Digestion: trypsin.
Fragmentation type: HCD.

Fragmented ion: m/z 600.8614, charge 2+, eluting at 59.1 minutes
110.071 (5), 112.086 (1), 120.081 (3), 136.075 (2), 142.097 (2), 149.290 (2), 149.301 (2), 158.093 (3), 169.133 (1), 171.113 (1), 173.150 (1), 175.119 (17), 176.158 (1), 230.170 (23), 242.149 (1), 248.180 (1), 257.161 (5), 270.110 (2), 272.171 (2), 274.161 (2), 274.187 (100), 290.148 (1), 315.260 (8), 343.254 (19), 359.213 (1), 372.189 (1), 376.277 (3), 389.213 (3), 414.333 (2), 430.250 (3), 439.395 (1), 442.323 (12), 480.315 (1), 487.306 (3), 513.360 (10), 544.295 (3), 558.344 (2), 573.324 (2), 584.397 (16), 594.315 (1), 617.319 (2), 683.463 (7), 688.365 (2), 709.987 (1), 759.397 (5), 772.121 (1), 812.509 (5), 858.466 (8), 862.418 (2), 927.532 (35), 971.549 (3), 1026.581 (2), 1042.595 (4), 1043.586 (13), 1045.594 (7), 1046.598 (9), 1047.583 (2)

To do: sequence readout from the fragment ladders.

The precursor, m/z 600.8614 with charge state 2+, has neutral mass 1199.708 Da.

Starting from water plus a proton (19.018), the y series reads from the C-terminus:
y1 175.119: +156.101 = R
y2 274.187: +99.068 = V
y3 389.213: +115.026 = D
y5 617.319: +228.106 = a gap (could be D + L/I, or E + V, or M + P, in either order)
y6 688.365: +71.046 = A
y7 759.397: +71.032 = A
y8 858.466: +99.069 = V
Beyond the last y ion, up to the whole peptide (MH+): 342.25 = L/I with the terminal +229.16

With a proton (1.007) as the starting point, the b ladder from the N-terminus reads:
b1 343.254: +342.247 = L/I with the terminal +229.16
b2 442.323: +99.069 = V
b3 513.360: +71.037 = A
b4 584.397: +71.037 = A
b5 683.463: +99.066 = V
b6 812.509: +129.046 = E
b7 927.532: +115.023 = D
(MH+ - H2O) less the final b ion: 255.17 = a gap (could be R + V, in either order)

The sequence assigned to this spectrum is (+229.16)-LVAAVEDVR, and its computed mass is 1199.708 Da. Caveat: nothing in these steps tells L from I.

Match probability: 99%
Peaks accounted for: 112.086 R-17 immonium, 158.093 y1-17, 171.113 int VA, 175.119 y1, 230.170 cleaved tag, 242.149 int VAA, 257.161 y2-17, 274.187 y2, 315.260 a1, 343.254 b1, 372.189 y3-17, 389.213 y3, 442.323 b2, 513.360 b3, 584.397 b4, 617.319 y5, 683.463 b5, 688.365 y6, 759.397 y7, 812.509 b6, 858.466 y8, 927.532 b7